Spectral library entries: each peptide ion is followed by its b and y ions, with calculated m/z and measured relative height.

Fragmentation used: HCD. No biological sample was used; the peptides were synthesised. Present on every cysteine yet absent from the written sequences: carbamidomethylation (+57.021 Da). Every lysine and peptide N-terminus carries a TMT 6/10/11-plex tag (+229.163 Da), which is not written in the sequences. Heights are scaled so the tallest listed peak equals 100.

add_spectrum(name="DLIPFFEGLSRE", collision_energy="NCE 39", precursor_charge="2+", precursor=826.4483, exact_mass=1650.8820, peaks=[(304.16, 4, "y2"), (345.20, 100, "b1"), (391.19, 3, "y3"), (458.28, 70, "b2"), (561.30, 25, "y5"), (571.37, 44, "b3"), (690.34, 3, "y6"), (815.49, 10, "b5"), (837.41, 3, "y7"), (962.55, 3, "b6"), (984.48, 3, "y8"), (1081.53, 46, "y9"), (1091.60, 3, "b7"), (1148.62, 4, "b8"), (1194.62, 7, "y10"), (1307.70, 17, "y11")])

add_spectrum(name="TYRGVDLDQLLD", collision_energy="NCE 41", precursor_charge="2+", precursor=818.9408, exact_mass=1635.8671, peaks=[(247.13, 4, "y2"), (331.22, 5, "b1"), (360.21, 2, "y3"), (461.25, 44, "b6(2+)"), (494.28, 3, "b2"), (517.80, 3, "b7(2+)"), (575.31, 100, "b8(2+)"), (639.34, 36, "b9(2+)"), (650.38, 2, "b3"), (695.88, 5, "b10(2+)"), (806.47, 2, "b5"), (921.50, 22, "b6"), (1034.58, 2, "b7"), (1149.61, 43, "b8"), (1277.67, 12, "b9"), (1390.75, 1, "b10")])

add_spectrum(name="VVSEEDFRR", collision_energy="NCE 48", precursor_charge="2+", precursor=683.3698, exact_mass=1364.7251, peaks=[(175.12, 100, "y1"), (329.24, 53, "b1"), (331.22, 1, "y2"), (428.31, 19, "b2"), (478.29, 5, "y3"), (515.34, 11, "b3"), (644.38, 9, "b4"), (773.42, 4, "b5"), (888.45, 11, "b6"), (1035.52, 1, "b7"), (1037.50, 1, "y8"), (1191.62, 1, "b8")])

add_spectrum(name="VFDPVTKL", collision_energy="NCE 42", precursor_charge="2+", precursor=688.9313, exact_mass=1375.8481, peaks=[(329.24, 71, "b1"), (476.31, 20, "b2"), (489.36, 19, "y2"), (590.41, 28, "y3"), (591.33, 100, "b3"), (623.38, 2, "b7(2+)"), (688.39, 5, "b4"), (786.53, 61, "y5"), (888.50, 3, "b6"), (901.56, 5, "y6"), (1048.62, 6, "y7")])